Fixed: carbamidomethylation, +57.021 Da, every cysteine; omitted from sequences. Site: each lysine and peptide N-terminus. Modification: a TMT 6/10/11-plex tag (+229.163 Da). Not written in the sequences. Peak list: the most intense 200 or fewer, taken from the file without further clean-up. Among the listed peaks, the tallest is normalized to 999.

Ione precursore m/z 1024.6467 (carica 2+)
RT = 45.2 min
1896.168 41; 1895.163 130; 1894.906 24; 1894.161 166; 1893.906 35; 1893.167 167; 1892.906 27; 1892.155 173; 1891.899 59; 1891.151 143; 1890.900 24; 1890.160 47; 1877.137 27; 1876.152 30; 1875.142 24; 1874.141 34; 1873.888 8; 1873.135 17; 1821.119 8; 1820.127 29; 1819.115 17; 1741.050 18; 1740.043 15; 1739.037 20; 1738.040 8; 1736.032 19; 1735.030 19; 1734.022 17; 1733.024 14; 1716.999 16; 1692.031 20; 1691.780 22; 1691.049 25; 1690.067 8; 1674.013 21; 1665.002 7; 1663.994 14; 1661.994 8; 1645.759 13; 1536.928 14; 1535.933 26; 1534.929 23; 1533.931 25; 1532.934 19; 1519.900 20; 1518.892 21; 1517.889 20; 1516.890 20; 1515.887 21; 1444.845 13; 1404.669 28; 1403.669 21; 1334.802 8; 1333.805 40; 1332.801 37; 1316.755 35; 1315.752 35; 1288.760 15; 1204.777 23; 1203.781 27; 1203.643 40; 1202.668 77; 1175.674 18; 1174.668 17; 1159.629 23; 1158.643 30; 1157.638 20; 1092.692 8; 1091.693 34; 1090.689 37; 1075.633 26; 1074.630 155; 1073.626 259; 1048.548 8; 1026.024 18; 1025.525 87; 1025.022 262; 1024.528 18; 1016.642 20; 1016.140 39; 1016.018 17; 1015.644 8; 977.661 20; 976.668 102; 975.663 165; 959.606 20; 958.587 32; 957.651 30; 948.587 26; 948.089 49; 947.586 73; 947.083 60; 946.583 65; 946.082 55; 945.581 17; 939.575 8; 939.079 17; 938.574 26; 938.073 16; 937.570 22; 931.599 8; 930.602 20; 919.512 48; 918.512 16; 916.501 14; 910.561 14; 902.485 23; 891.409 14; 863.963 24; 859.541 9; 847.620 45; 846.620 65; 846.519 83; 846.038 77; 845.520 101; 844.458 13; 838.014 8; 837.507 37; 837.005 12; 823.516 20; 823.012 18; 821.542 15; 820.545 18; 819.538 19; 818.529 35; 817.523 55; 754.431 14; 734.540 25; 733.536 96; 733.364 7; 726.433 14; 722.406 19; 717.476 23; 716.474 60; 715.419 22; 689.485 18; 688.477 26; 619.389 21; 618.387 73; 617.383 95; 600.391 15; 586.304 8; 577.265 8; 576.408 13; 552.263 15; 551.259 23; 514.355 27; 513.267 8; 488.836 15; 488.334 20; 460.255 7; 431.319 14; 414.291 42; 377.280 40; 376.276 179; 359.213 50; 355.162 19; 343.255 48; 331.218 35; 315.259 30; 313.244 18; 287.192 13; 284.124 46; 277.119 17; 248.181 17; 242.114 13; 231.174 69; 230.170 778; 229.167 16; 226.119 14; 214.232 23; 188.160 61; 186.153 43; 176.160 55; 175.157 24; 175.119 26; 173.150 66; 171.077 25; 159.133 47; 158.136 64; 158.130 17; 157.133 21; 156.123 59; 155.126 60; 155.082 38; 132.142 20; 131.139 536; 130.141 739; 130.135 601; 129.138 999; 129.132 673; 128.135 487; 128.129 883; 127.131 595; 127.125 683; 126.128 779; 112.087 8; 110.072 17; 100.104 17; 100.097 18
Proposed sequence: EKELDELKK (near certain)
PTMs: only the fixed ones | Error: +4.3 ppm | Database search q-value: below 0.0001 | From protein: Sodium/potassium-transporting ATPase subunit alpha-2 (Atp1a2, Q6PIE5) | Species: Mus musculus | Stretches of unproven order: none
Explained peaks: 126.128 = reporter; 127.125 = reporter; 127.131 = reporter; 128.129 = reporter; 128.135 = reporter; 129.132 = reporter; 129.138 = reporter; 130.135 = reporter; 130.141 = reporter; 131.139 = reporter; 132.142 = reporter M+1; 230.170 = tag ion; 231.174 = tag ion M+1; 331.218 = a1; 359.213 = b1; 376.276 = y1; 377.280 = y1 M+1; 488.334 = y4^2; 488.836 = y4^2 M+1; 600.391 = KEL internal; 688.477 = a2; 689.485 = a2 M+1; 715.419 = KELD internal; 716.474 = b2; 717.476 = b2 M+1; 733.536 = y2; 734.540 = y2 M+1; 817.523 = a3; 818.529 = a3 M+1; 819.538 = a3 M+2; 820.545 = a3 M+3; 837.005 = b8^2; 845.520 = b3; 846.519 = b3 M+1; 846.620 = y3; 847.620 = y3 M+1; 957.651 = y4-H2O; 975.663 = y4; 976.668 = y4 M+1; 1015.644 = prec-H2O^2; 1016.140 = prec-NH3^2; 1016.642 = prec-NH3^2 M+1; 1073.626 = b5; 1074.630 = b5 M+1; 1075.633 = b5 M+2; 1090.689 = y5; 1091.693 = y5 M+1; 1092.692 = y5 M+2; 1174.668 = a6; 1175.674 = a6 M+1; 1202.668 = b6; 1203.781 = y6; 1204.777 = y6 M+1; 1315.752 = b7; 1316.755 = b7 M+1; 1690.067 = y8

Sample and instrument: Derived from Mus musculus. Proteolysis was carried out with trypsin. The peptides were measured on Q Exactive HF.